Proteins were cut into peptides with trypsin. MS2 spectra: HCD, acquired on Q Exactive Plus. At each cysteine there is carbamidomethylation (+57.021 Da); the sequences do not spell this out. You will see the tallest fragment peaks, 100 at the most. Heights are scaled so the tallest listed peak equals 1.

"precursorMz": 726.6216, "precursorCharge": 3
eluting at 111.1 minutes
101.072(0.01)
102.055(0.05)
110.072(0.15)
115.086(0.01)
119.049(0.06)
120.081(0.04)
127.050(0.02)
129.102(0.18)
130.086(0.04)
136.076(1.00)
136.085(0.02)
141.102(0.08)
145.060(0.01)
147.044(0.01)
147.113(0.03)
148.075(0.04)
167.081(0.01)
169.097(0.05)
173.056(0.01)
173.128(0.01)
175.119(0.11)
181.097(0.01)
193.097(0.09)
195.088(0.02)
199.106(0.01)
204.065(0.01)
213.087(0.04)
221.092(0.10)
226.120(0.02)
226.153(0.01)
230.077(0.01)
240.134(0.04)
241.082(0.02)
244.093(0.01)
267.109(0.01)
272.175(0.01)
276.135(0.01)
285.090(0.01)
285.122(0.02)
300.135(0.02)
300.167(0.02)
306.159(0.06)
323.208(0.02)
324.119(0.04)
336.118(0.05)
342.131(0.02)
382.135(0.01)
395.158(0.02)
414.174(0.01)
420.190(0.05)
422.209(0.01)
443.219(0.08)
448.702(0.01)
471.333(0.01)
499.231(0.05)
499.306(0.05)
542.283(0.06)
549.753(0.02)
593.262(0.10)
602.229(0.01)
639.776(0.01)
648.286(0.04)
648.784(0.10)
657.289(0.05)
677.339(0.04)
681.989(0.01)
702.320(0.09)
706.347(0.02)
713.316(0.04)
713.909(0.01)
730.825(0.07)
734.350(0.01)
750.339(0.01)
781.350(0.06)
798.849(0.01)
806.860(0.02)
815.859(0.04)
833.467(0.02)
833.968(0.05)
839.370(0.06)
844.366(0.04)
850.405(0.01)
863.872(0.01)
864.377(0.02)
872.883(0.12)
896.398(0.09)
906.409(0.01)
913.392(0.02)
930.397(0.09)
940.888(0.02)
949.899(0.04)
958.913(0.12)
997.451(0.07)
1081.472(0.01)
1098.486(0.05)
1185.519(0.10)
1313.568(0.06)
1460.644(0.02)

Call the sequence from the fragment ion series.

The precursor has m/z 726.6216 and charge 3+, which gives a neutral mass of 2176.843 Da.

Beginning at water plus a proton (19.018), read the y ions from the C-terminus:
y1 175.119: +156.101 = R
y2 306.159: +131.040 = M
y3 443.219: +137.060 = H
y4 542.283: +99.064 = V
y5 702.320: +160.037 = C(+57.02)
y6 839.370: +137.050 = H
y7 896.398: +57.028 = G
y8 997.451: +101.053 = T
y9 1098.486: +101.035 = T
y10 1185.519: +87.033 = S
y11 1313.568: +128.049 = Q
y12 1460.644: +147.076 = F
MH+ minus the last y ion: 717.21 = an unresolved gap

b series read N-terminus first; origin at a proton (1.007):
b2 221.092: +220.085 = a gap that may be G + Y (this step gives no order)
b3 336.118: +115.026 = D

b 336.118 plus y 1460.644 differs from the neutral mass plus two protons by 382.10 = an unresolved gap

That gives <220.085>D<382.10>FQSTTGHCVHMR; these steps do not settle the rest.

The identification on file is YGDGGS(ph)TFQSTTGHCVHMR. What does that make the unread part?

220.085 Da is YG, whose residues add up to 220.085.
382.10 Da is GGS(ph)T, whose residues add up to 382.089.
Its calculated mass is 2176.846 Da, and the precursor gives 2176.843.

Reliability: confident, 98%
Fragment annotation: y1 (175.12) | y2 (306.16) | y3 (443.22) | y4 (542.28) | y5 (702.32) | y6 (839.37) | y6++ (420.19) | y7 (896.40) | y7++ (448.70) | y8 (997.45) | y8++ (499.23) | y9 (1098.49) | y9++ (549.75) | y10 (1185.52) | y10++ (593.26) | y11 (1313.57) | y11++ (657.29) | y12 (1460.64) | y12++ (730.83) | y13++ (781.35) | b2 (221.09) | b3 (336.12) | y9-NH3 (1081.47) | y11-H2O++ (648.29) | y11-NH3++ (648.78) | y14-H3PO4++ (815.86) | y15-H3PO4++ (844.37) | y16-H3PO4++ (872.88) | y17-H3PO4++ (930.40) | y18-H3PO4++ (958.91) | a2 (193.10) | internal GD-CO (145.06) | internal GD (173.06) | internal GH (195.09) | internal GDG (230.08) | internal FQ (276.14) | imm(Q) (101.07) | imm(H) (110.07) | imm(F) (120.08) | imm(Y) (136.08)